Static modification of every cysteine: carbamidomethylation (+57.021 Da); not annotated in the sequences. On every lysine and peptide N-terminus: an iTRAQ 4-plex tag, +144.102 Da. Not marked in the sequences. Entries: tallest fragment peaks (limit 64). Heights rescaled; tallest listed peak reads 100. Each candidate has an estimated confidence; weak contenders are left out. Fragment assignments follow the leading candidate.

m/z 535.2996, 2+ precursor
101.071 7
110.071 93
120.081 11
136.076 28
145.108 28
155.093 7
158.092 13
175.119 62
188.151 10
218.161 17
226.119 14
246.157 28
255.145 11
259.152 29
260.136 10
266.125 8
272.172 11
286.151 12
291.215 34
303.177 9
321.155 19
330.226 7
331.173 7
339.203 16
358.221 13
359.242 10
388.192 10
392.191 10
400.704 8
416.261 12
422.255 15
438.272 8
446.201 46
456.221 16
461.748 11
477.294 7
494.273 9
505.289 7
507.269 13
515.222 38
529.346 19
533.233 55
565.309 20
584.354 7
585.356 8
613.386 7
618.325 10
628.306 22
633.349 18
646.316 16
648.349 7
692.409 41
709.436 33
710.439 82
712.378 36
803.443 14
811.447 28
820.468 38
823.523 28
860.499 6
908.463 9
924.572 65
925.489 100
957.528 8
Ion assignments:
175.12  y1
712.38  y6
259.15  b1
136.08  imm(Y)
145.11  cleaved tag
811.45  y7
565.31  y5
321.16  y2-NH3
633.35  b5
158.09  y1-NH3
358.22  b2
120.08  imm(F)
494.27  y4
505.29  b3
330.23  a2
477.29  a3
Suggested sequence: NVFAGVYR
Certainty: 0.99
Formula: C47[13C]3H76N13[15N]O12; Precursor error: +0.8 ppm; Explained intensity: 24%; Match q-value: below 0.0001; Protein match: Plasma membrane calcium-transporting ATPase 4 (Atp2b4, Q6Q477); Protein's organism: Mus musculus

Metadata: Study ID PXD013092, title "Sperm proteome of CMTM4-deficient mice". The sample is from Mus musculus. Sample conditions: material: sperm; itraq mix: Cmtm4 knockout and wild type. Proteins were proteolysed with trypsin. What were the spectra measured on? Q Exactive.